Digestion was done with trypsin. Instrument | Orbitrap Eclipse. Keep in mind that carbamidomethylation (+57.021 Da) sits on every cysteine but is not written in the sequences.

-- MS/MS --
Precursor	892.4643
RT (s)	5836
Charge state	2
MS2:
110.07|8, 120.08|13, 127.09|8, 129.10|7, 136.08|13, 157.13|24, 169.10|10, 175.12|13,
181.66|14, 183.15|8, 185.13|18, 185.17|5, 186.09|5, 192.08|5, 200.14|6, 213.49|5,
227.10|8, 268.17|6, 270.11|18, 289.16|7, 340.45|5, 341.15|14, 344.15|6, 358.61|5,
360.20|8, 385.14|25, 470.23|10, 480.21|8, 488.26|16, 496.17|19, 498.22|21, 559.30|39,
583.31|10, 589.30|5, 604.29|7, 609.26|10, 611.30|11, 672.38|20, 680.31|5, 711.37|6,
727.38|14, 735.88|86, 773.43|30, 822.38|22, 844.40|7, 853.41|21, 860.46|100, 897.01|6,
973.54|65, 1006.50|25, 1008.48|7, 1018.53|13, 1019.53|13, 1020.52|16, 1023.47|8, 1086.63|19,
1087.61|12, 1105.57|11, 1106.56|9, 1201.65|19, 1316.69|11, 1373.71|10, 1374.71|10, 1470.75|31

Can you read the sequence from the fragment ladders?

Neutral precursor mass: 1782.914 Da, from m/z 892.4643 at charge 2+.

Here is the y series, read from the C-terminus and starting from water plus a proton (19.018):
y1 175.12: +156.10 = R
y2 289.16: +114.04 = N
y3 360.20: +71.04 = A
y4 488.26: +128.06 = Q
y5 559.30: +71.04 = A
y6 672.38: +113.08 = L/I
y7 773.43: +101.05 = T
y8 860.46: +87.03 = S
y9 973.54: +113.08 = L/I
y10 1086.63: +113.09 = L/I
y11 1201.65: +115.02 = D
y12 1316.69: +115.04 = D
y13 1373.71: +57.02 = G
y14 1470.75: +97.04 = P
Spacing between the final y ion and MH+: 313.17 = residues not identified by this step

These steps get as far as <gap 313.17>PGDDLLSTLAQANR, leaving the gaps open. Leu and Ile weigh the same, so both are written L.

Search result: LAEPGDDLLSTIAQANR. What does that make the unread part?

LAE weighs 313.164, for the gap of 313.17.
Whole peptide: calculated 1782.911 Da, measured 1782.914.

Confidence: almost certain, 99%
Explained peaks: [(175.12, "y1 +R"), (289.16, "y2 +N"), (360.20, "y3 +A"), (488.26, "y4 +Q"), (559.30, "y5 +A"), (672.38, "y6 +I"), (773.43, "y7 +T"), (860.46, "y8 +S"), (973.54, "y9 +L"), (1086.63, "y10 +L"), (1201.65, "y11 +D"), (1316.69, "y12 +D"), (1373.71, "y13 +G"), (1470.75, "y14 +P"), (735.88, "y14^2"), (185.13, "b2 +LA"), (727.38, "y14-17^2"), (157.13, "a2"), (186.09, "int AN"), (227.10, "int EP"), (270.11, "int PGD"), (344.15, "int DDL"), (385.14, "int PGDD"), (498.22, "int PGDDL"), (611.30, "int PGDDLL"), (1374.71, "y13 M+1")]